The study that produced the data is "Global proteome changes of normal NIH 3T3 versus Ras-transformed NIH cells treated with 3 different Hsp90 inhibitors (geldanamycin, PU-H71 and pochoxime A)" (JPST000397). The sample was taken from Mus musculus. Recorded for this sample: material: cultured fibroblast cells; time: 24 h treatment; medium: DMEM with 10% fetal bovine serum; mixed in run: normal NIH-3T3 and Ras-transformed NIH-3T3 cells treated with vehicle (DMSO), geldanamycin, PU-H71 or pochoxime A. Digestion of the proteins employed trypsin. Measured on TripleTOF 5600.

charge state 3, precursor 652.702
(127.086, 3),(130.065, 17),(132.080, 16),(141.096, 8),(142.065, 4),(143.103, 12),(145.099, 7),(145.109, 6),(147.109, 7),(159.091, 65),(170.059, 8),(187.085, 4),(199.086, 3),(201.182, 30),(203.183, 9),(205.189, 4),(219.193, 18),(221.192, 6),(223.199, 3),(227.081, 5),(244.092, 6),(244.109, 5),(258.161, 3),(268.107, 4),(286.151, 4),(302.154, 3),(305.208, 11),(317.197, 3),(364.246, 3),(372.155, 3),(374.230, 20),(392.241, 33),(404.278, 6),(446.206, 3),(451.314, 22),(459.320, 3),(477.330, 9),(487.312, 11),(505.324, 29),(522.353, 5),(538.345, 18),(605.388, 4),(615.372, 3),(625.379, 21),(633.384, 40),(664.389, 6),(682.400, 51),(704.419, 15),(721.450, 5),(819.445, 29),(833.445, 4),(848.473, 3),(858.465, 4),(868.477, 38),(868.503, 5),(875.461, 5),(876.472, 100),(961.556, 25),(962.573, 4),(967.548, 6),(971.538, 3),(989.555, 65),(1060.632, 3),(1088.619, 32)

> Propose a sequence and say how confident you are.
[iTRAQ8plex]-SIQADGLVWGSSK[iTRAQ8plex] (99%)

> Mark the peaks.
ion	m/z
Imm-W	159.091
internal ADG	244.092
internal WG	244.109
internal VW-CO	258.161
internal VW	286.151
a1	364.246
b1	392.241
y1	451.314
a2	477.330
b2-H2O	487.312
b2	505.324
y2	538.345
a3	605.388
b3-H2O	615.372
y3	625.379
b3	633.384
y4-H2O	664.389
y4	682.400
b4	704.419
b5	819.445
a6	848.473
b6-H2O	858.465
y5	868.477
b6	876.472
a7	961.556
y6	967.548
b7-H2O	971.538
b7	989.555
b8	1088.619

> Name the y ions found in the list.
y1, y2, y3, y4, y5 and y6.

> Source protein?
Elongation factor 1-beta (Eef1b, O70251), residues 164 to 176; the same sequence is also encoded elsewhere (other genes: 1).

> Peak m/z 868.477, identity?
The peak at m/z 868.477 is y5: the last 5 residues (WGSSK), charge 1+.

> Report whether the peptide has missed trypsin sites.
None present.